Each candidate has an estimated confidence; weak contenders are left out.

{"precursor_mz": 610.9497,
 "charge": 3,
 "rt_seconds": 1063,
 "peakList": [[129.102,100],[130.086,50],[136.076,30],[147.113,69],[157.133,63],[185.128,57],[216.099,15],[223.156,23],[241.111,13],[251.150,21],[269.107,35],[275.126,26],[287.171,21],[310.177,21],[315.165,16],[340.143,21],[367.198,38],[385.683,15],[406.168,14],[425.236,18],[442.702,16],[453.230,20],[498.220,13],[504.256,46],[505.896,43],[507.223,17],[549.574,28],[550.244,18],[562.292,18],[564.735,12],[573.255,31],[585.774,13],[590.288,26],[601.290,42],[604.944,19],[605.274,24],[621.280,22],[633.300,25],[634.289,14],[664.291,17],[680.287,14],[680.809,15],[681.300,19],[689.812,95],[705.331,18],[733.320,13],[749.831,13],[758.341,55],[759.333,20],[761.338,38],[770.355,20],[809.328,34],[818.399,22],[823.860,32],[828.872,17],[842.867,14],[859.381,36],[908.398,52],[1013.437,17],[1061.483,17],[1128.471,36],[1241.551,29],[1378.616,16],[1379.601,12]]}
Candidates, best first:
1) LAMHHIDENHEHGYK - 99%
Calculated mass: 1829.8268 Da; Mass error: +0.3 ppm; Explained intensity: 82%; Backbone bonds with an ion: 14 of 14; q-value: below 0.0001; Species: Dicentrarchus labrax; Observed mass: 1829.827 Da
Annotation: 129.102 is y1-H2O, 130.086 is y1-NH3, 136.076 is Imm-Y, 147.113 is y1, 157.133 is a2, 185.128 is b2, 223.156 is internal HI-CO, 241.111 is internal MH-CO, 251.150 is internal HI, 269.107 is internal MH, 275.126 is internal HH, 310.177 is y2, 340.143 is internal AMH, 367.198 is y3, 385.683 is y6++, 406.168 is internal MHH, 425.236 is a4, 442.702 is y7++, 453.230 is b4, 498.220 is y8-H2O++, 504.256 is y4, 505.896 is y12+++, 507.223 is y8++, 549.574 is y13+++, 562.292 is a5, 564.735 is y9++, 573.255 is y14+++, 590.288 is b5, 604.944 is prec-H2O+++, 605.274 is prec-NH3+++, 621.280 is y10++, 633.300 is y5, 664.291 is b11++, 680.809 is y11-H2O++, 681.300 is y11-NH3++, 689.812 is y11++, 749.831 is y12-NH3++, 758.341 is y12++, 761.338 is b13++, 770.355 is y6, 818.399 is b7, 823.860 is y13++, 842.867 is b14++, 859.381 is y14++, 1013.437 is y8, 1061.483 is b9, 1128.471 is y9, 1241.551 is y10, 1378.616 is y11

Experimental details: Sampled organism(s): Dicentrarchus labrax. Sample details: material: blood serum. Digestion of the proteins employed trypsin. The peptides were measured on Orbitrap Exploris 480.